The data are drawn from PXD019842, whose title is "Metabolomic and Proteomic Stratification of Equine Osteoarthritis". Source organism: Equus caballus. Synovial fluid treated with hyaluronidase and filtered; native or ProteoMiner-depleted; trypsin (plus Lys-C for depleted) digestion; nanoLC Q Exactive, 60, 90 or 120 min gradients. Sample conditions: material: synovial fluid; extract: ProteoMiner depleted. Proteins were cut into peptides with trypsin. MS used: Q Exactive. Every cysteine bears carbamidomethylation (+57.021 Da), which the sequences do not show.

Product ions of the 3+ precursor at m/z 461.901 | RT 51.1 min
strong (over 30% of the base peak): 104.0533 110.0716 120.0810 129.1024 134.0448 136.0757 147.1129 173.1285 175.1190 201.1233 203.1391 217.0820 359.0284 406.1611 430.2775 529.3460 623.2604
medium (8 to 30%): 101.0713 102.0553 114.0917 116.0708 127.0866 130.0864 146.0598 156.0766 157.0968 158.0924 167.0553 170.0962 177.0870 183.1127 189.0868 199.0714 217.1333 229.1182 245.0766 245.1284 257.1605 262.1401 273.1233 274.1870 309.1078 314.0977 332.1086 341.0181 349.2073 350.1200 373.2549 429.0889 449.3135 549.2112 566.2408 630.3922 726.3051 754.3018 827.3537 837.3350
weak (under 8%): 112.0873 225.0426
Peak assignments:
  104.0533 immonium M
  112.0873 immonium R-NH3
  136.0757 immonium Y
  158.0924 y_1-NH3+
  175.1190 y_1+
  257.1605 y_2-NH3+
  274.1870 y_2+
  373.2549 y_3+
  430.2775 y_4+
  529.3460 y_5+
  549.2112 b_4-NH3+
  566.2408 b_4+
  623.2604 b_5+
  630.3922 y_6+
  726.3051 a_6+
  754.3018 b_6+
  837.3350 b_7-H2O+
Best match: RYMDGMTVGVVR (confidence 99%)
Modified residues: none; Chemical formula: C58H98N18O17S2; Theoretical neutral mass: 1382.6799 Da; Backbone bonds with an ion: 8 of 11; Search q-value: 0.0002; Species: Equus caballus; Neutral mass: 1382.681 Da; Order taken from the database: R1-D4